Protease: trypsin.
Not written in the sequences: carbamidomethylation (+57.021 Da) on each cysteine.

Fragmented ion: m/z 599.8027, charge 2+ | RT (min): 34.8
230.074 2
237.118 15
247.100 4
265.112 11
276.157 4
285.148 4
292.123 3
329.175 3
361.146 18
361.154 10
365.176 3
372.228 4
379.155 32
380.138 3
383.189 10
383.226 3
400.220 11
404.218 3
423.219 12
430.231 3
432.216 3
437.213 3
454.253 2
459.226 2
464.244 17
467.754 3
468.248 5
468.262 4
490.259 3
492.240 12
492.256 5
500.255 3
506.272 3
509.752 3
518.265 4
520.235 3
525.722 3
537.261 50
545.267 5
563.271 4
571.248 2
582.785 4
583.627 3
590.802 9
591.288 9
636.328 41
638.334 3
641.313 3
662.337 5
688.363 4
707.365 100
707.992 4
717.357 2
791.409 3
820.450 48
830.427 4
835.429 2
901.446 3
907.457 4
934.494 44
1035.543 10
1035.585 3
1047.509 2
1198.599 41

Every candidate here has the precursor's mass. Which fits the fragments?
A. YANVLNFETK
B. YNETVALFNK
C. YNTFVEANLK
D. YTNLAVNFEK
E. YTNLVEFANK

D, YTNLAVNFEK. Matches among the b and y ions: 1 for A, 2 for B, 3 for C, 11 for D and 7 for E.

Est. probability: 0.99
Matched peaks:
m/z 276.157: y2+ +EK
m/z 423.219: y3+ +F
m/z 537.261: y4+ +N
m/z 636.328: y5+ +V
m/z 707.365: y6+ +A
m/z 820.450: y7+ +L
m/z 934.494: y8+ +N
m/z 467.754: y8++
m/z 1035.543: y9+ +T
m/z 518.265: y9++
m/z 265.112: b2+ +YT
m/z 379.155: b3+ +N
m/z 492.240: b4+ +L
m/z 563.271: b5+ +A
m/z 662.337: b6+ +V
m/z 520.235: y4-NH3+
m/z 509.752: y9-NH3++
m/z 361.154: b3-H2O+
m/z 545.267: b5-H2O+
m/z 237.118: a2+
m/z 464.244: a4+
m/z 590.802: parent-H2O++
m/z 591.288: parent-NH3++
m/z 1198.599: parent+
m/z 432.216: internal AVNF